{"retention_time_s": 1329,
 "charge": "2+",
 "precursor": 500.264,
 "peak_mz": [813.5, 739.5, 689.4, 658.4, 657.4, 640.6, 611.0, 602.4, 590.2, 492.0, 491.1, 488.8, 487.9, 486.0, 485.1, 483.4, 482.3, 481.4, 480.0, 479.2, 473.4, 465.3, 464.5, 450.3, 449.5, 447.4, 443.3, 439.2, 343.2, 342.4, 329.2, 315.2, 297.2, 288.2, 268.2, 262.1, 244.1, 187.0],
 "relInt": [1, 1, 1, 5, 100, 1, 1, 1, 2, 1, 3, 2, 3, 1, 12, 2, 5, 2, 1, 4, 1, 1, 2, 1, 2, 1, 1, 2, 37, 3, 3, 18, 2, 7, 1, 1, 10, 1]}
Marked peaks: {"657.4": "y6", "329.2": "y6^2", "244.1": "b3 +DAG", "343.2": "b4 +V", "315.2": "a4", "658.4": "y6 iso1"}
Top candidate: DAGVPIANSR - firm, 99%
Molecular formula: C41H70N14O15
Monoisotopic mass: 998.5145 Da
Matched intensity: 70%
Backbone bonds with an ion: 2 of 9
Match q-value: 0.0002
Precursor neutral mass: 998.513 Da

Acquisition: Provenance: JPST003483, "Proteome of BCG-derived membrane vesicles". The biological source of the sample is Mycobacterium tuberculosis variant bovis BCG. Experimental condition: strain: BCG; material: membrane vesicles; extract: SDS-PAGE in-gel tryptic digest. Digestion was done with trypsin. MS instrument: LTQ Orbitrap Velos Pro. Fragment m/z values are accurate only to about 0.5.